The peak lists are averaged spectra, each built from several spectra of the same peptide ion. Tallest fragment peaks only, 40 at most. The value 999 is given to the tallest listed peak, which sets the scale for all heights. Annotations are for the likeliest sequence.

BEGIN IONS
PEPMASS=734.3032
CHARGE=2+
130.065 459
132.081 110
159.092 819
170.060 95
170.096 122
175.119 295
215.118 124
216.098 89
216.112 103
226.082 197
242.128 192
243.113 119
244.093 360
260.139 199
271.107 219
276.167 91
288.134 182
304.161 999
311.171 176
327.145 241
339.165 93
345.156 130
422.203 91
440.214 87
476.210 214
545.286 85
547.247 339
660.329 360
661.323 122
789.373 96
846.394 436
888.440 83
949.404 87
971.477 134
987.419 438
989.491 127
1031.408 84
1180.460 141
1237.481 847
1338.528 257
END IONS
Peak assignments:
| m/z | ion |
|---|---|
| 175.119 | y1+ |
| 304.161 | y2+ |
| 547.247 | y5+ |
| 660.329 | y6+ |
| 789.373 | y7+ |
| 846.394 | y8+ |
| 1180.460 | y11+ |
| 288.134 | b2+ |
| 345.156 | b3+ |
| 327.145 | b3-H2O+ |
| 1031.408 | b10-H2O+ |
| 260.139 | a2+ |
| 244.093 | int. AGD |
| 159.092 | immonium W |
| 661.323 | y6+ 13C |
Best match: WTGMC[+43.0058]GELAGDER
Confidence in the match: 0.99
Could also be: none close
Modifications: carbamylation on C5; Calculated monoisotopic mass: 1466.5918 Da; Bond coverage: 8 of 12; From protein: Phosphoenolpyruvate-protein phosphotransferase (ptsI, P08839); Protein positions: 498-510; Taxon: Escherichia coli; Residues whose order the peaks leave open: W1-T2, M4-C5, A9-D11

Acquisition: Organism(s): Escherichia coli. Fragment ions were generated by HCD.